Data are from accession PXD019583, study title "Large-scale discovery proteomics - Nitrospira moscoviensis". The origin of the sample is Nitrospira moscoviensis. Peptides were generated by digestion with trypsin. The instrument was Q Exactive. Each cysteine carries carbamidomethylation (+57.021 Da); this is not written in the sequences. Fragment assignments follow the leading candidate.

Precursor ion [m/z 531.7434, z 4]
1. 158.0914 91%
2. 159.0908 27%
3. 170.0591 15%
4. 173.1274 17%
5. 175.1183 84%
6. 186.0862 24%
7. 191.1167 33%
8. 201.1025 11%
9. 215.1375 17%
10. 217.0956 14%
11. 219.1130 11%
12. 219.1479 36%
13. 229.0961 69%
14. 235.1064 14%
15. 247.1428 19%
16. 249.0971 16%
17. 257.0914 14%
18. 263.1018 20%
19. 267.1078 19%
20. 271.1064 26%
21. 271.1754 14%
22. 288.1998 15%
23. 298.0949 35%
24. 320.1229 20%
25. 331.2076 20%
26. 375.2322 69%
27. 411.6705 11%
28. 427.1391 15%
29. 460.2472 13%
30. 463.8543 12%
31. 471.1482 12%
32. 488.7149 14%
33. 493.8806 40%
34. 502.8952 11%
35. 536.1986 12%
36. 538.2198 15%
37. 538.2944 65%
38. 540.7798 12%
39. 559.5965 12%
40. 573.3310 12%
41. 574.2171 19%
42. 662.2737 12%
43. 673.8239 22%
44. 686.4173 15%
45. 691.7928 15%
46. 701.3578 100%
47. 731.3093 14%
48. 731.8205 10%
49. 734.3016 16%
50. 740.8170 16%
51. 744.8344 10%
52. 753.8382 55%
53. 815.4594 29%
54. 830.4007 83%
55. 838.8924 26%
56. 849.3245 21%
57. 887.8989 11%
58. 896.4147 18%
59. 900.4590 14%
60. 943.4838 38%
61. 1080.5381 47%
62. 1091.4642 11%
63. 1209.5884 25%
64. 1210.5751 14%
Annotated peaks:
158.0914,a2
175.1183,y1
186.0862,b2
191.1167,int(AF-CO)
219.1130,int(AF)
235.1064,int(FD-CO)
249.0971,int(HE-H2O)
263.1018,int(FD)
267.1078,int(HE)
271.1754,y2-NH3
288.1998,y2
298.0949,int(CH)
320.1229,int(FDG)
375.2322,y3
427.1391,int(CHE)
502.8952,y11(3+)
538.2944,y4
540.7798,y8(2+)
559.5965,y13(3+)
673.8239,y10(2+)
701.3578,y5
744.8344,y11-H2O(2+)
753.8382,y11(2+)
830.4007,y6
838.8924,y13(2+)
887.8989,y14-NH3(2+)
943.4838,y7
1080.5381,y8
1209.5884,y9
Best candidate: NAFDGICHEHLEYYSLR
Confidence: 99%
Mods: only the fixed ones | Theoretical neutral mass: 2122.9531 Da | Error: -4.0 ppm | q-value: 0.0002 | Organism: Nitrospira moscoviensis | Observed mass: 2122.944 Da